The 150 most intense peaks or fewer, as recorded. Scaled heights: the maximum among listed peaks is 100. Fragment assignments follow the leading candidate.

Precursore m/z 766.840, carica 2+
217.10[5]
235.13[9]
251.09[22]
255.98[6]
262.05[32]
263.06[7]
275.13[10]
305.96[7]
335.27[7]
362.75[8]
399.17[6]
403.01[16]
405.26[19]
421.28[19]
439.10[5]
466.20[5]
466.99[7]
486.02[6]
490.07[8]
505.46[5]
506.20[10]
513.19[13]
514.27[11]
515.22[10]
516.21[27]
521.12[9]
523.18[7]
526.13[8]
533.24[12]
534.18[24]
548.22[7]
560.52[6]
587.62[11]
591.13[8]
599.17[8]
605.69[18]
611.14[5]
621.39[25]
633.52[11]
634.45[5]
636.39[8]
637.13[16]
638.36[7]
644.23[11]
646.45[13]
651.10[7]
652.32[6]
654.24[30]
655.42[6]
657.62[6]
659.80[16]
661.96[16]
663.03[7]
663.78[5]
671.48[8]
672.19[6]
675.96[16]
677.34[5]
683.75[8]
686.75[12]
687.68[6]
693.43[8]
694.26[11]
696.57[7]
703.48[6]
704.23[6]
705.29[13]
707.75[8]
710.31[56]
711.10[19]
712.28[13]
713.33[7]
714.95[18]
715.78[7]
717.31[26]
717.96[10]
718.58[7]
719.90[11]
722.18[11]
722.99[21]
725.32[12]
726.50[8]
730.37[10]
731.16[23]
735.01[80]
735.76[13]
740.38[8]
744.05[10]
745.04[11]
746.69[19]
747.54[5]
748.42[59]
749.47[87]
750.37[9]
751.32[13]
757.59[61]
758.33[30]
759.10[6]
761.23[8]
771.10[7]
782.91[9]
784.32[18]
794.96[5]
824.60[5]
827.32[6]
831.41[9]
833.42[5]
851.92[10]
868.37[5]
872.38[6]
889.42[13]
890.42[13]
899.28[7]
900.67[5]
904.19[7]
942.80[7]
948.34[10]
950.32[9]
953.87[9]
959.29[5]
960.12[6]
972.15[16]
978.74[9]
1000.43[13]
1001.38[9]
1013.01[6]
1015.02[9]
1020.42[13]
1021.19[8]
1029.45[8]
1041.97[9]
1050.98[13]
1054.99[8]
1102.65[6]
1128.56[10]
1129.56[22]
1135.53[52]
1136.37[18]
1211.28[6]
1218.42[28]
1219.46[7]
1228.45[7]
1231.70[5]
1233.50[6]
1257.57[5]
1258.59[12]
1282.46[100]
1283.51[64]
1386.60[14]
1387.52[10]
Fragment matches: 251.09 b2, 405.26 y3, 513.19 b4, 516.21 y4-NH3, 533.24 y4, 644.23 b5, 646.45 y5, 710.31 y11 2+, 757.59 precursor-H2O 2+, 872.38 y7-NH3, 889.42 y7, 1000.43 b8, 1001.38 b8 isotope, 1020.42 y8, 1128.56 b9, 1135.53 y9, 1136.37 y9 isotope, 1257.57 b10, 1282.46 y10, 1283.51 y10 isotope, 1386.60 b11, 1387.52 b11 isotope
Proposed sequence: LHM(ox)DMENLQEEK (0.98)
Molecular formula: C62H101N17O24S2
Backbone bonds with an ion: 10 of 11
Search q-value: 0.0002
Organism: Mus musculus

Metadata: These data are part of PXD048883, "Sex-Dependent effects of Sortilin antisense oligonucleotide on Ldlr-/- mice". Sample from Mus musculus. Protein cleavage by trypsin. Mass spectrometer Orbitrap Fusion Lumos, fragmentation CID. Fragments were measured at unit resolution, so match them within 0.5 m/z.